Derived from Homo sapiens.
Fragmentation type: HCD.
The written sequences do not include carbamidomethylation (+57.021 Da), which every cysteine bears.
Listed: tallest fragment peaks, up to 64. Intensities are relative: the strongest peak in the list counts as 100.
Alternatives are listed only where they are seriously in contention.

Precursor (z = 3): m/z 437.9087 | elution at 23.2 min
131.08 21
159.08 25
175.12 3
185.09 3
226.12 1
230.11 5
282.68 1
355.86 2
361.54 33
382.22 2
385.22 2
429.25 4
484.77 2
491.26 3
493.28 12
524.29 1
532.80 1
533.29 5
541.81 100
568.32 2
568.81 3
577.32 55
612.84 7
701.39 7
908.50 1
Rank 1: SAAPQRPISTQR
Match confidence: confident
Mods: none | Chemical formula: C54H94N20O18 | Monoisotopic mass: 1310.7055 Da | Precursor error: -0.9 ppm | Backbone bonds with an ion: 9 of 11 | Source protein: Microtubule-associated protein RP/EB family member 1 (MAPRE1, Q15691) | Residues: 157-168 | Measured neutral mass: 1310.704 Da
Ions assigned:
131.08 21 a2
159.08 25 b2
175.12 3 y1
185.09 3 unassigned
226.12 1 internal PQ
230.11 5 b3
282.68 1 unassigned
355.86 2 unassigned
361.54 33 y9+++
382.22 2 internal PQR
385.22 2 y10+++
429.25 4 y7++
484.77 2 y8-NH3++
491.26 3 y4
493.28 12 y8++
524.29 1 unassigned
532.80 1 y9-H2O++
533.29 5 y9-NH3++
541.81 100 y9++
568.32 2 y10-H2O++
568.81 3 y10-NH3++
577.32 55 y10++
612.84 7 y11++
701.39 7 y6
908.50 1 b9